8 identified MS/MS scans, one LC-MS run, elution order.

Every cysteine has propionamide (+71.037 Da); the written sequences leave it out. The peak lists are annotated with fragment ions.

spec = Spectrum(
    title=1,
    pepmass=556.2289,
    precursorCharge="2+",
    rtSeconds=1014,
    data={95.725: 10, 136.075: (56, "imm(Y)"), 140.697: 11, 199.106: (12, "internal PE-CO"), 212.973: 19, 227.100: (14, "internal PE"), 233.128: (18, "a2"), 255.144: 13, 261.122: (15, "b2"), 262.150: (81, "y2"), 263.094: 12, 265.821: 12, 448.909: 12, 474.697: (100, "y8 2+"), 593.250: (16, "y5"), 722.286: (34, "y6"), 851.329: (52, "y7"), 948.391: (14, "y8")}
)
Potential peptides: {"YPEEDTDSR": "firm"}
Share of listed intensity explained: 82%; Order taken from the database: D5-D7, S8-R9

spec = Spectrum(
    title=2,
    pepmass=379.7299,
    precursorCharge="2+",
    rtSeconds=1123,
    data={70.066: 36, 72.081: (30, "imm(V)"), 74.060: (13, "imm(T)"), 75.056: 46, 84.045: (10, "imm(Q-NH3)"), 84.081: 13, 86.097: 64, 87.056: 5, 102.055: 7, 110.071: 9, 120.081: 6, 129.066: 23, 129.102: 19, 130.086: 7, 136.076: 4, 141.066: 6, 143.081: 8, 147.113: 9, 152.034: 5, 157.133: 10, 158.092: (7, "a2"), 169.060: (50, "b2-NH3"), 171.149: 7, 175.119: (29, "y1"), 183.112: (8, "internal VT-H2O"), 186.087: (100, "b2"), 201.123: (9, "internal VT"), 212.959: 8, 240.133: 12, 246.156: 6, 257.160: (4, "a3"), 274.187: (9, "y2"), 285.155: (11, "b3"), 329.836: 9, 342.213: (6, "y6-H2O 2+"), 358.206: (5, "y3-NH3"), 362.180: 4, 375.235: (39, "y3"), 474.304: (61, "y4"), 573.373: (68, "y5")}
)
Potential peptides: {"GQVVTVR": "firm"}
Share of listed intensity explained: 59%; Order taken from the database: G1-Q2

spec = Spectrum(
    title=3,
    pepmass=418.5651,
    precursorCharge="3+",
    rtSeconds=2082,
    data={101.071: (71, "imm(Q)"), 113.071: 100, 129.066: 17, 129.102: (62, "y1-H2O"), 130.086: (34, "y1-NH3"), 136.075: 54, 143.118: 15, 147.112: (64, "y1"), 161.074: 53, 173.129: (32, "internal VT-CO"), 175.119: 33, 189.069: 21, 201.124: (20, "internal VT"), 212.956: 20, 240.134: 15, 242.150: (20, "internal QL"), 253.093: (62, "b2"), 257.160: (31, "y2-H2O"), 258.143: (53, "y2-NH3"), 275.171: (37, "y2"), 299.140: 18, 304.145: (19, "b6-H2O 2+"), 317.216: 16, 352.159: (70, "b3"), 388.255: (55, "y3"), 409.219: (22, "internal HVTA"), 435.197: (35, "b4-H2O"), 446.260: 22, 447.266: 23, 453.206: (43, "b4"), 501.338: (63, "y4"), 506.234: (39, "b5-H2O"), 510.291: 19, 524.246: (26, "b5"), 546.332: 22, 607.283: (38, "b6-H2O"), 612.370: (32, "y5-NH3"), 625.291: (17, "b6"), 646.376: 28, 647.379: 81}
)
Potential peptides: {"DHVTATQLIQK": "firm"}
Share of listed intensity explained: 63%; Order taken from the database: D1-H2

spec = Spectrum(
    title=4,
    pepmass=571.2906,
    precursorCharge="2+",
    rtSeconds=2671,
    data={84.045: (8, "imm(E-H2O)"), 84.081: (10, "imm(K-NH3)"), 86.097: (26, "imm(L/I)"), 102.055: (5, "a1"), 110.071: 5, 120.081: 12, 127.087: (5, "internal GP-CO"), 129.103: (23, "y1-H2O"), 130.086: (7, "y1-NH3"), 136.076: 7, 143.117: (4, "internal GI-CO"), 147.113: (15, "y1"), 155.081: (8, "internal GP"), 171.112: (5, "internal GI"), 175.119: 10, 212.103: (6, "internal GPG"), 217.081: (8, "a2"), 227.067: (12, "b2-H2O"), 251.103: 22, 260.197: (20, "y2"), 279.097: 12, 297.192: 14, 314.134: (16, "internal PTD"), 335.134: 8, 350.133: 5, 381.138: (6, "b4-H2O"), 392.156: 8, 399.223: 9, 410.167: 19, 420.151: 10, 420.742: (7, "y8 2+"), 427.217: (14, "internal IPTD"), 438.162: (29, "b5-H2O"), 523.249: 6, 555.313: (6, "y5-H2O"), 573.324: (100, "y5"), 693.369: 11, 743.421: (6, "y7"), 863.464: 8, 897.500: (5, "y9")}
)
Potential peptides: {"EDGPGIPTDIK": "firm"}
Share of listed intensity explained: 68%; Order taken from the database: E1-D2, G5-I6, P7-D9

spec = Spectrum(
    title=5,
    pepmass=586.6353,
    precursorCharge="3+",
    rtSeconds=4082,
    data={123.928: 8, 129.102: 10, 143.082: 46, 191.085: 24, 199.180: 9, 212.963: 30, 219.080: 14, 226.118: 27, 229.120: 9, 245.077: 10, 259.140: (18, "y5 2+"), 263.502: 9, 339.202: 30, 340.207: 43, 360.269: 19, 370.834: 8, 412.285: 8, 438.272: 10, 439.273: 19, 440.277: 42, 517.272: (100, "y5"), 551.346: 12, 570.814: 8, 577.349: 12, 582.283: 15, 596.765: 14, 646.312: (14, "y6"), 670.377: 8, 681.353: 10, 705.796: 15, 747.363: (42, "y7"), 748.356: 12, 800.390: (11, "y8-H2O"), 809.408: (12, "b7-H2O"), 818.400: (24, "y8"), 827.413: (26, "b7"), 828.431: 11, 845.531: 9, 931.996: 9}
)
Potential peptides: {"QLLDEVEIATEPTGSR": "good"}
Share of listed intensity explained: 33%; Order taken from the database: Q1-E7, P12-R16

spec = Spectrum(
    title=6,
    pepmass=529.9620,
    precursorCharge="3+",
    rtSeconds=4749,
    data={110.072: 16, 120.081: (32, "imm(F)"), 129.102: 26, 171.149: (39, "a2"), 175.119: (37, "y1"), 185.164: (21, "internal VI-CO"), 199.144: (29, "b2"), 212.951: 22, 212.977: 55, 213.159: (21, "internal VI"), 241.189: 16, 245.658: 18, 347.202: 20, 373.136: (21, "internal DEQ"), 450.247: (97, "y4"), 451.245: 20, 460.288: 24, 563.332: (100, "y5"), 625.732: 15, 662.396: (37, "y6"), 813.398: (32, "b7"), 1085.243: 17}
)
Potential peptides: {"VVIEDEQLVLGAFR": "good"}
Share of listed intensity explained: 65%; Order taken from the database: I3-Q7, G11-F13

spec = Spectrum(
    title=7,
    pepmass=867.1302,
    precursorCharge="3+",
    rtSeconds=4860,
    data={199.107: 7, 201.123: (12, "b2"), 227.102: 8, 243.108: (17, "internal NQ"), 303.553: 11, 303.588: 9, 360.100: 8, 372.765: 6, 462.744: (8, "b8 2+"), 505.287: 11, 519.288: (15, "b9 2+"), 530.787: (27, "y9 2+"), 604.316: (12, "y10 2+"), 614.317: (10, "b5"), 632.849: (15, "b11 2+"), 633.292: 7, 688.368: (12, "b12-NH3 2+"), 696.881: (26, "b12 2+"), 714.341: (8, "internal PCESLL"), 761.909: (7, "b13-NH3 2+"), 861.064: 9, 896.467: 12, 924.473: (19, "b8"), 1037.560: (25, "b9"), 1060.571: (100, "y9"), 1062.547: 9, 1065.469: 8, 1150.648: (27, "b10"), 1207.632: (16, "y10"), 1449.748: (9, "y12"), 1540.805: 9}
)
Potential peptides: {"LSQERPNVLLNQFPCESLLTVK": "good"}
Share of listed intensity explained: 77%; Order taken from the database: L1-S2, Q3-R5, P6-V8, P14-K22

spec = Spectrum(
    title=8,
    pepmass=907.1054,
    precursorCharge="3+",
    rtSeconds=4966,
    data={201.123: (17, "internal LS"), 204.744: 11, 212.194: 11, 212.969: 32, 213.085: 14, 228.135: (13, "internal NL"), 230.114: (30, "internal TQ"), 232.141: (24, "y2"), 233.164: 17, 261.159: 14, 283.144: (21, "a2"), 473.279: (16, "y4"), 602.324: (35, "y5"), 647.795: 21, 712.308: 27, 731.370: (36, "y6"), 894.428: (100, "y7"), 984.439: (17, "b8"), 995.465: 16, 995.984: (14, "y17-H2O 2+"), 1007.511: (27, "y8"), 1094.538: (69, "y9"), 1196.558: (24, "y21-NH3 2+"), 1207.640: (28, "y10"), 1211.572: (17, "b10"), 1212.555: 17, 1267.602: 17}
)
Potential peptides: {"YFTQGNCVNLTEALSLYEEQLGR": "good"}
Share of listed intensity explained: 71%; Order taken from the database: Y1-V8, N9-L10, T11-A13, Q20-L21, G22-R23

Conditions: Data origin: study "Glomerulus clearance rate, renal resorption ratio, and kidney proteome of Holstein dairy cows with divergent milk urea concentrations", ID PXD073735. The analysed material came from Bos taurus. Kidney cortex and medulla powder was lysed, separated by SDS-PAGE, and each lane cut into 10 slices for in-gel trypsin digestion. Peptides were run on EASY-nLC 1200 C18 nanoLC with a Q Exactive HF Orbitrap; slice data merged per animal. Digestion protease: trypsin. Acquisition instrument: Q Exactive HF.